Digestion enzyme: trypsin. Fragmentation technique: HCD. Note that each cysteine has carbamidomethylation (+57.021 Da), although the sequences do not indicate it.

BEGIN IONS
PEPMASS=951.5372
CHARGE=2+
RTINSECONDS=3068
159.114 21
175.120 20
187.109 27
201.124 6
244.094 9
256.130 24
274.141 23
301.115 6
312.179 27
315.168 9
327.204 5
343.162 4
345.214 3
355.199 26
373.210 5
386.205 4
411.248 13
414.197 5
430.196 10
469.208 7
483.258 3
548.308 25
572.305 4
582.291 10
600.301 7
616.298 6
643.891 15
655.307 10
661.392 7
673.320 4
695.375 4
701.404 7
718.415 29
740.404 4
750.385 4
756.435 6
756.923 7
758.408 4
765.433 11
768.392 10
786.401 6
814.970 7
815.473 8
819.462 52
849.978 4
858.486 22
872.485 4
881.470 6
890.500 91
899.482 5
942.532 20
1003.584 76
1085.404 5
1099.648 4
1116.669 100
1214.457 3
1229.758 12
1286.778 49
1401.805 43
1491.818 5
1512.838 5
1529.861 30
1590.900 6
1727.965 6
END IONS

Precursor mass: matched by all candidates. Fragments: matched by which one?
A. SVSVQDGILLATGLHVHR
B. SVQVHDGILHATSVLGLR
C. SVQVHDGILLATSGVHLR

Best fit: A
b and y ions that find a matching peak: 29 for A, 5 for B and 5 for C.

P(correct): 99%
Assigned peaks:
175.12 → y1
312.18 → y2
411.25 → y3
548.31 → y4
661.39 → y5
718.42 → y6
819.46 → y7
890.50 → y8
1003.58 → y9
1116.67 → y10
1229.76 → y11
1286.78 → y12
643.89 → y12 2+
1401.81 → y13
701.40 → y13 2+
1529.86 → y14
765.43 → y14 2+
814.97 → y15 2+
858.49 → y16 2+
187.11 → b2
274.14 → b3
373.21 → b4
616.30 → b6
673.32 → b7
786.40 → b8
899.48 → b9
1491.82 → b15
1590.90 → b16
1727.97 → b17
872.49 → y8-H2O
1099.65 → y10-NH3
1512.84 → y14-NH3
756.44 → y14-H2O 2+
756.92 → y14-NH3 2+
849.98 → y16-NH3 2+
256.13 → b3-H2O
355.20 → b4-H2O
483.26 → b5-H2O
655.31 → b7-H2O
768.39 → b8-H2O
881.47 → b9-H2O
159.11 → a2
345.21 → a4
758.41 → a8
942.53 → precursor-H2O 2+
244.09 → int. QD
301.12 → int. QDG
315.17 → int. SVQ
343.16 → int. VQD
414.20 → int. QDGI
430.20 → int. SVQD
815.47 → y15 2+ M+1